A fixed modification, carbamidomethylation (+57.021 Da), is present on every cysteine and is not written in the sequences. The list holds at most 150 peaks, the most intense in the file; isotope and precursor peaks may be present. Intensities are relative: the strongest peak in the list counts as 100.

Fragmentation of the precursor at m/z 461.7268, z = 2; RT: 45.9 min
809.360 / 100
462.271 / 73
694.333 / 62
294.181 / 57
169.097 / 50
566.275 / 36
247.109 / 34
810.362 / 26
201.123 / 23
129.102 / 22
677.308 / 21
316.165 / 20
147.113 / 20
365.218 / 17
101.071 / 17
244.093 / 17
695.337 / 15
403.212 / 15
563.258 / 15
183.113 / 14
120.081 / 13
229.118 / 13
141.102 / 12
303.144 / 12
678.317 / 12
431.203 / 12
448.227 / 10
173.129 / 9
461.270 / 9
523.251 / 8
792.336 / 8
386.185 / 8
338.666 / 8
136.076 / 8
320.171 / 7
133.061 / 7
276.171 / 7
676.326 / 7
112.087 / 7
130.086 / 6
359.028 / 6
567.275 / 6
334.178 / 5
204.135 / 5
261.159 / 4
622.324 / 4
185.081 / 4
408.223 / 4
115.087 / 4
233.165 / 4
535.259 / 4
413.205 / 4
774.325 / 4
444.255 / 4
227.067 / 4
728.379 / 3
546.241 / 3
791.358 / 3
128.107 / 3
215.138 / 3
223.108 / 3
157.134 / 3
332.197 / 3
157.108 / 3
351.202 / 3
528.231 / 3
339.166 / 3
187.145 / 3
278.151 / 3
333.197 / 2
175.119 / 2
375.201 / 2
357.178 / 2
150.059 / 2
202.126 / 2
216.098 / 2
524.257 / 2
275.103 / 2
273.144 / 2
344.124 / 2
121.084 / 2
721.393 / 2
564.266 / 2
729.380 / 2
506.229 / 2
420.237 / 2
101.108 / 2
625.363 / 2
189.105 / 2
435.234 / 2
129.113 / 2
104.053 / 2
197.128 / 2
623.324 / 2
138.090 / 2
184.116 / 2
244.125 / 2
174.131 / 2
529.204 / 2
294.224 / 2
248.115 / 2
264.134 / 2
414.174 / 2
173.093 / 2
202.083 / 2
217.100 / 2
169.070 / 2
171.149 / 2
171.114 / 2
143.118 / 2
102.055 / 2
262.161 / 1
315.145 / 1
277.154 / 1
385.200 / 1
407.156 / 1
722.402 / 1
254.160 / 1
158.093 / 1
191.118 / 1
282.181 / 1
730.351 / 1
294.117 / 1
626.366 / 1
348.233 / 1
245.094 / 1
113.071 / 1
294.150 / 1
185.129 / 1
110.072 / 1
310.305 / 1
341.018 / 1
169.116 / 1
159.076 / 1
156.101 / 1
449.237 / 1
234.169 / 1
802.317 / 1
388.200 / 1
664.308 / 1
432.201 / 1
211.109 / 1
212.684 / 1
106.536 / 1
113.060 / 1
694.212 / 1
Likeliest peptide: IDQYRPM
Est. probability: 99%
Modifications: none | Elemental formula: C40H63N11O12S | Calculated monoisotopic mass: 921.4378 Da | Error: +1.3 ppm | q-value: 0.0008 | Organism: Vibrio anguillarum
Assignments: 150.059 [y1]; 247.109 [y2]; 403.212 [y3]; 566.275 [y4]; 694.333 [y5]; 809.360 [y6]; 229.118 [b2]; 357.178 [b3]; 385.200 [y3-H2O]; 386.185 [y3-NH3]; 677.308 [y5-NH3]; 792.336 [y6-NH3]; 211.109 [b2-H2O]; 201.123 [a2]; 407.156 [DQY internal]; 448.227 [QYR internal]; 563.258 [DQYR internal]; 101.071 [immonium Q]; 104.053 [immonium M]; 112.087 [immonium R-NH3]; 129.113 [immonium R]; 136.076 [immonium Y]; 202.126 [a2 isotope]; 248.115 [y2 isotope]; 564.266 [DQYR internal isotope]; 567.275 [y4 isotope]; 678.317 [y5-NH3 isotope]; 695.337 [y5 isotope]; 810.362 [y6 isotope]

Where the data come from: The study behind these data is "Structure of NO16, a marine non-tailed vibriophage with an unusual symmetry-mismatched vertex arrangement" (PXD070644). The study's record names Vibrio anguillarum and Elsinorevirus NO16. The sample: strain: NO16; material: purified virions; extract: S-Trap trypsin digestion; genome: MH730557. Proteolytic enzyme: trypsin. Acquisition details: instrument Orbitrap Exploris 240, fragmentation HCD.